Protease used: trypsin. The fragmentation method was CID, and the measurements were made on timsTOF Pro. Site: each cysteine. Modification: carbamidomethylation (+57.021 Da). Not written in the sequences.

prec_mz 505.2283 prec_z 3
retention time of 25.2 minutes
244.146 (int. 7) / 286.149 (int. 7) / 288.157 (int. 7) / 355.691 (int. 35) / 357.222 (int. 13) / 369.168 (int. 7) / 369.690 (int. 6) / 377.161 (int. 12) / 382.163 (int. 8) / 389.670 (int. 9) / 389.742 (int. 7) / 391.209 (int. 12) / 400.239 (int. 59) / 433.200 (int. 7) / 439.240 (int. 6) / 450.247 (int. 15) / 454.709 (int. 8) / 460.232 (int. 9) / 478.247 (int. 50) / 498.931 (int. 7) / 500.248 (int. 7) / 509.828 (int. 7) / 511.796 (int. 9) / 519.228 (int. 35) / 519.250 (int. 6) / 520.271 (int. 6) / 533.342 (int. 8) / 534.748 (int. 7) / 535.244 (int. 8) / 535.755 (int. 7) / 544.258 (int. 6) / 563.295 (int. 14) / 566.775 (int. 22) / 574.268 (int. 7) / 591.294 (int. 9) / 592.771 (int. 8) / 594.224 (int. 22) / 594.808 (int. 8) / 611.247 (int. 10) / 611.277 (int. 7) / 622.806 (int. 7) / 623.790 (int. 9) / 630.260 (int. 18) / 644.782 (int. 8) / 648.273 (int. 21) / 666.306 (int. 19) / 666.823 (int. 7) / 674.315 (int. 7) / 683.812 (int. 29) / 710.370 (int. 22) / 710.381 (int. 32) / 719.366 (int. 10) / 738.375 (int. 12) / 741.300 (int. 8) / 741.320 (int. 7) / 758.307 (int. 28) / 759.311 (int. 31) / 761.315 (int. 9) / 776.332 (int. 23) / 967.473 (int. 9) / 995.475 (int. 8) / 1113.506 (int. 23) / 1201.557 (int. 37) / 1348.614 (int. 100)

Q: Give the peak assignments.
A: 382.163 [y3], 519.228 [y4], 648.273 [y5], 776.332 [y6], 683.812 [y11++], 391.209 [b3], 478.247 [b4], 288.157 [b5++], 738.375 [b6], 369.690 [b6++], 995.475 [b8], 566.775 [b9++], 1348.614 [b11], 630.260 [y5-H2O], 759.311 [y6-NH3], 460.232 [b4-H2O], 666.306 [b11-NH3++], 710.370 [a6], 967.473 [a8]

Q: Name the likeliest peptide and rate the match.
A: FSRSPYQEHTDF (99%)

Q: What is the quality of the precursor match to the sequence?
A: -0.2 ppm, based on a calculated m/z of 505.2284.